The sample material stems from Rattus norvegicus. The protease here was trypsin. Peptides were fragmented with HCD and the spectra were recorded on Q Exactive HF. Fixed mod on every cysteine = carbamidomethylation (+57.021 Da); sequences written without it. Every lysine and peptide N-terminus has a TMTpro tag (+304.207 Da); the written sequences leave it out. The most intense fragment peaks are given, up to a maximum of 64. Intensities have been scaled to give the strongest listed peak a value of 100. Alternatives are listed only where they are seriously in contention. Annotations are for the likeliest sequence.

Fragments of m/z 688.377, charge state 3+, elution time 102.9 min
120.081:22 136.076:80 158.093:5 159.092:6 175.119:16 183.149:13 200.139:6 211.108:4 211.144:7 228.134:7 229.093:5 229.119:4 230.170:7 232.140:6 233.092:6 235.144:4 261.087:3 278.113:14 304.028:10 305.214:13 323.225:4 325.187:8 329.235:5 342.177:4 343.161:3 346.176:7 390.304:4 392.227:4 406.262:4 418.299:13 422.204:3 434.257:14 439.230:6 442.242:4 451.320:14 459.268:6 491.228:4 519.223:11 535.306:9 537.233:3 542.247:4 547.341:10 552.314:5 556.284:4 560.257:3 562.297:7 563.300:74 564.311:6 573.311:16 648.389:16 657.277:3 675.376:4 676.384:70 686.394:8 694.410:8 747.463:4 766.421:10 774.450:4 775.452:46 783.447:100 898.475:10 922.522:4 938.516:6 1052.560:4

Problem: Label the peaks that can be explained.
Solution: 136.08 (imm(Y)), 158.09 (y1-NH3), 175.12 (y1), 183.15 (internal PL-CO), 200.14 (internal NL-CO), 211.14 (internal PL), 228.13 (internal NL), 229.09 (internal NN), 229.12 (internal LD), 232.14 (y2), 278.11 (internal YN), 305.21 (whole tag), 325.19 (internal PLN), 342.18 (internal LNN), 343.16 (internal NLD), 392.23 (y7 2+), 406.26 (a1), 434.26 (b1), 439.23 (internal PLNN), 442.24 (y4-NH3), 459.27 (y4), 535.31 (a2), 552.31 (internal PLNNL), 556.28 (y5-NH3), 563.30 (b2), 573.31 (y5), 648.39 (a3), 676.38 (b3), 686.39 (y6), 747.46 (a4), 766.42 (y7-NH3), 775.45 (b4), 783.45 (y7), 898.48 (y8), 938.52 (b5), 1052.56 (b6)

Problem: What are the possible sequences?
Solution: EEIVYNLDPLNNLGR - firm